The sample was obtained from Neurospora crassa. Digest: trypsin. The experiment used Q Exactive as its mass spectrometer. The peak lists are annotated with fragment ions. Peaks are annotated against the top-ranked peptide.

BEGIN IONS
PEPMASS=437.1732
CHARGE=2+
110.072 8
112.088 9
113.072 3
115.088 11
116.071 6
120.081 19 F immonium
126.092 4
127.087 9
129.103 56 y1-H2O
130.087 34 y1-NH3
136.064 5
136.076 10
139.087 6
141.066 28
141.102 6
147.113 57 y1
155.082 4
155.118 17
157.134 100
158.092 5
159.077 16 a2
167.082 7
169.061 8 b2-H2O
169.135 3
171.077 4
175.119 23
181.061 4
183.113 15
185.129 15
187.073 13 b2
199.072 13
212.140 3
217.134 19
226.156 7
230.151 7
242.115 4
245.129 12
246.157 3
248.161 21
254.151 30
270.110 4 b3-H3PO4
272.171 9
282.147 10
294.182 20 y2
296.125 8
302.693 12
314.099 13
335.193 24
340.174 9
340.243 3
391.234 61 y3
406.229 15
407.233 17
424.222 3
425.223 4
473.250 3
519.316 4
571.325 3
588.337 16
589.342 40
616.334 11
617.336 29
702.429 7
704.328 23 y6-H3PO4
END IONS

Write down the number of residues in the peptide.
Length: 7 residues.

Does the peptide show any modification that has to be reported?
Yes. To be listed: phosphorylation on T3.

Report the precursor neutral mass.
872.332 Da, the result of (m/z minus 1.00728) times 2.

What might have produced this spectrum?
ADT[+79.9663]DPFK
Match probability: 99%

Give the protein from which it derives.
COPII coat assembly protein sec16 (sec16, Q9HEC9), residues 205 to 211.

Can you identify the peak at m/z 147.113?
Peak m/z 147.113 -> y1: the last residue (K), charge 1+.

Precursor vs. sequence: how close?
Calculation gives m/z 437.1731, hence an error of +0.2 ppm.

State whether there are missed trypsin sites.
None present.